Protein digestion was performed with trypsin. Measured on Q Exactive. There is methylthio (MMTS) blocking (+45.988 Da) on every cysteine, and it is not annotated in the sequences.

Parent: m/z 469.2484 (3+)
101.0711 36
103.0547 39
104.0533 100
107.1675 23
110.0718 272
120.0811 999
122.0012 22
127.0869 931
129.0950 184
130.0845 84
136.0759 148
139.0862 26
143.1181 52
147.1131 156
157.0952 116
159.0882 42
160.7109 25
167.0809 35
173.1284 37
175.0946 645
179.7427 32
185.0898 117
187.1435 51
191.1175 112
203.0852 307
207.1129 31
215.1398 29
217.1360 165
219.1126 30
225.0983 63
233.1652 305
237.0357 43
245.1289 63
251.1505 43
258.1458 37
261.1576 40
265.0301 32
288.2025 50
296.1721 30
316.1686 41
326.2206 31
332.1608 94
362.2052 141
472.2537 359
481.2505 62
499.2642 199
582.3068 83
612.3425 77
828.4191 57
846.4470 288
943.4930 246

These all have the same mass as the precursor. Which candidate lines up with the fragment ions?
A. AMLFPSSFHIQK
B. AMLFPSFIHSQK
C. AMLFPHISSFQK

It's B: AMLFPSFIHSQK. Compare the matched b and y ions: 6 for A, 9 for B and 6 for C.

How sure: very strong, 99%
Peak assignments:
Imm-F	120.0811
y8 2+	472.2537
b2	203.0852
int(LF-CO)	233.1652
y7	846.4470
Imm-H	110.0718
y8	943.4930
y4	499.2642
y1	147.1131
y3	362.2052
Imm-M	104.0533
int(FPS)	332.1608
y1-NH3	130.0845
int(PSFIH)	582.3068
y5	612.3425
int(HS)	225.0983
int(FP)	245.1289
y4-H2O	481.2505
int(IH)	251.1505
b3	316.1686
int(LF)	261.1576
y2-NH3	258.1458
Imm-Q	101.0711